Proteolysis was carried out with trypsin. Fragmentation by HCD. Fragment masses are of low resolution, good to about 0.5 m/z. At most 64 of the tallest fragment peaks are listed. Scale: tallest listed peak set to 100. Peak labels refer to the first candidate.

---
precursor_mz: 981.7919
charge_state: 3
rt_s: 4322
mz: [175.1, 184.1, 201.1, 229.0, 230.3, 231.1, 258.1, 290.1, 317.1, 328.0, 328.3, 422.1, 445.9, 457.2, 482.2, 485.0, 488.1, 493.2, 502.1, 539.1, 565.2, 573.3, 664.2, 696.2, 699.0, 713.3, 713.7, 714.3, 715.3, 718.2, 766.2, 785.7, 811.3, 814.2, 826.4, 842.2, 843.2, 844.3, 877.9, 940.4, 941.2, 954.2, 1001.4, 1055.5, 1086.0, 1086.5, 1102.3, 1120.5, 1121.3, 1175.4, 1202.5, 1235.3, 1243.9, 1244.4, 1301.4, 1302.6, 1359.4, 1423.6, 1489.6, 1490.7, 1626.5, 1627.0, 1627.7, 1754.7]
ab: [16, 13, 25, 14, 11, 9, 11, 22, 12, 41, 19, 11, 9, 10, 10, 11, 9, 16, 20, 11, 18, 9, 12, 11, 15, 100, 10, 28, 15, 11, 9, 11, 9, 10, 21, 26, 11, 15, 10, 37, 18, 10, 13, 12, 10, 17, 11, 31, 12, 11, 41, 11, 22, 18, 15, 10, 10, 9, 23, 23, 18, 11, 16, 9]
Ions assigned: 175.1 = y1 +R, 290.1 = y2 +D, 502.1 = y4 +PD, 713.3 = y6 +PN, 826.4 = y7 +L, 940.4 = y8 +N, 1055.5 = y9 +D, 1202.5 = y10 +F, 1301.4 = y11 +V, 1489.6 = y13 +ST, 1626.5 = y14 +H, 814.2 = y14²⁺, 1754.7 = y15 +K, 877.9 = y15²⁺, 1001.4 = y17²⁺ +FV, 1086.5 = y19²⁺ +VA, 1243.9 = y23²⁺, 328.0 = b3 +C[Pyro-carbamidomethyl]LA, 457.2 = b4 +E, 485.0 = y4-NH3, 696.2 = y6-NH3, 1235.3 = y23-H2O²⁺, 573.3 = a6, 844.3 = a9, 229.0 = a2 or b4²⁺, 941.2 = y8 isotope, 1490.7 = y13 isotope
Leading candidate: C[Pyro-carbamidomethyl]LAEGSGDVAFVKHSTVFDNLPNPDDR
Certainty: likely
Observed mass: 2942.354 Da